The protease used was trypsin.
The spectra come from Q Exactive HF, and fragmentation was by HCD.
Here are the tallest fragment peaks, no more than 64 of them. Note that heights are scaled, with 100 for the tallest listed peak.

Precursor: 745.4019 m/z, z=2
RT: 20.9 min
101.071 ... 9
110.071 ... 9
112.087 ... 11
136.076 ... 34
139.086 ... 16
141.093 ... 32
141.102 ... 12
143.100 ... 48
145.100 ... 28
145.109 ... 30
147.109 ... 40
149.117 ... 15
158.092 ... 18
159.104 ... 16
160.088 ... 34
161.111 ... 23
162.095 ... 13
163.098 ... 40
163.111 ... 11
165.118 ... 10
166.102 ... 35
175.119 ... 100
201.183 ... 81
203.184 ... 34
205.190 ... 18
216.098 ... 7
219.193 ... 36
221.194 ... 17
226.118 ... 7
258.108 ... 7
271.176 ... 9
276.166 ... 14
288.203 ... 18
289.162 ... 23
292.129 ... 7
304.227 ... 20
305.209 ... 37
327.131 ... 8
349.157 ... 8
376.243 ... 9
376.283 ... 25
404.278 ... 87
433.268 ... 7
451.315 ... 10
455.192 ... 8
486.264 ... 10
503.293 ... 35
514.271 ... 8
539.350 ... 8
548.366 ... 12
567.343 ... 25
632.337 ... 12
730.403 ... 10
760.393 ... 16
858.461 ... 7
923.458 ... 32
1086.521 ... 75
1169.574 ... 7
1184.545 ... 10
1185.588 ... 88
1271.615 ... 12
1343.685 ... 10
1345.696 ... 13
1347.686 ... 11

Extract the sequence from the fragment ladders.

From precursor m/z 745.4019 and charge 2+, the neutral mass comes to 1488.789 Da.

The y-ion series, read from the C-terminus, with a start of 19.018 (water plus a proton):
y1 175.119: +156.101 = R
y2 288.203: +113.084 = L/I
y4 503.293: +215.090 = possibly N + T, or Q + S
y5 632.337: +129.044 = E
y6 760.393: +128.056 = Q
y7 923.458: +163.065 = Y
y8 1086.521: +163.063 = Y
Taking the last y ion from MH+ leaves 403.28 = V with the terminal +304.21

b ladder, read from the N-terminal end, beginning with a proton (1.007):
b1 404.278: +403.271 = V with the terminal +304.21
b2 567.343: +163.065 = Y
b3 730.403: +163.060 = Y
b4 858.461: +128.058 = Q

What the steps support is [iTRAQ8plex]-VYYQE(215.090 Da)LR; they leave the rest open. Leu and Ile weigh the same, so both are written L.

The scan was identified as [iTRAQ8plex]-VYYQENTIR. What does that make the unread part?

- NT: calculated 215.091, observed 215.090
Calculated mass 1488.788 Da; observed 1488.789 Da.

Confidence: almost certain, 99%
Peak labels: {"101.071": "imm Q", "112.087": "imm R-NH3", "136.076": "imm Y", "158.092": "y1-NH3", "175.119": "y1", "216.098": "internal NT", "258.108": "internal QE", "271.176": "y2-NH3", "288.203": "y2", "292.129": "internal YQ", "305.209": "whole tag", "327.131": "internal YY", "376.283": "a1", "404.278": "b1", "455.192": "internal YYQ", "486.264": "y4-NH3", "503.293": "y4", "539.350": "a2", "567.343": "b2", "632.337": "y5", "730.403": "b3", "760.393": "y6", "858.461": "b4", "923.458": "y7", "1086.521": "y8"}